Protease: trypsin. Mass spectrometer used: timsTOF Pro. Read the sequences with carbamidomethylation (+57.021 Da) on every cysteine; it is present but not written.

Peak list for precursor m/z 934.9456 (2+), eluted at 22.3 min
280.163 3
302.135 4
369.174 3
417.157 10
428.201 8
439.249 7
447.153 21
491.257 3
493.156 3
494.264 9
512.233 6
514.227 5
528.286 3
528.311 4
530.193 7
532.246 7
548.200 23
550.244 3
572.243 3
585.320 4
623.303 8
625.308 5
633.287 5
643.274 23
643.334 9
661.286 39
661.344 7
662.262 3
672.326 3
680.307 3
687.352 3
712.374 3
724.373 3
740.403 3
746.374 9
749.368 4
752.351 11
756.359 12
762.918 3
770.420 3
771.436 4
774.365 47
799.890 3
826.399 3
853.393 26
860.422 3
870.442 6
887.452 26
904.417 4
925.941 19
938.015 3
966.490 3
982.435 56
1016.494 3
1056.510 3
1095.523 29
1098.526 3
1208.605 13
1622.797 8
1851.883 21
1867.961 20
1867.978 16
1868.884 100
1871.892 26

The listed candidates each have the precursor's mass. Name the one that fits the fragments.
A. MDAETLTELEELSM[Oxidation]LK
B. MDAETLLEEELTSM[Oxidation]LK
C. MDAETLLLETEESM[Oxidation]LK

C, MDAETLLLETEESM[Oxidation]LK.

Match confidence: confident, 99%
Identified fragments:
mz,ion
494.264,y4
623.303,y5
752.351,y6
853.393,y7
982.435,y8
1095.523,y9
1208.605,y10
661.344,y11 2+
1622.797,y14
447.153,b4
548.200,b5
661.286,b6
774.365,b7
887.452,b8
1016.494,b9
860.422,y15-H2O 2+
530.193,b5-H2O
643.274,b6-H2O
756.359,b7-H2O
633.287,a6
746.374,a7
925.941,precursor-H2O 2+
1868.884,precursor
302.135,int. AET
417.157,int. DAET
493.156,int. EESM[Oxidation]